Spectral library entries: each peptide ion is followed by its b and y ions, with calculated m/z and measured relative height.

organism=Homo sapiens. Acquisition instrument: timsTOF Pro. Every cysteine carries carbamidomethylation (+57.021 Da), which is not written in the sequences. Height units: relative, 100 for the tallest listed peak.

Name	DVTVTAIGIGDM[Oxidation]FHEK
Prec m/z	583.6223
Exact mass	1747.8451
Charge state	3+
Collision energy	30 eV
m/z	Intensity %	label
316.150	36	b3
415.219	52	b4
496.729	44	y8^2
516.266	34	b5
525.240	82	y9^2
581.782	85	y10^2
667.824	100	y12^2
767.882	61	y14^2
822.345	34	y6
879.367	48	y7
992.451	58	y8
1049.472	39	y9
1162.556	23	y10
1336.645	26	b13
END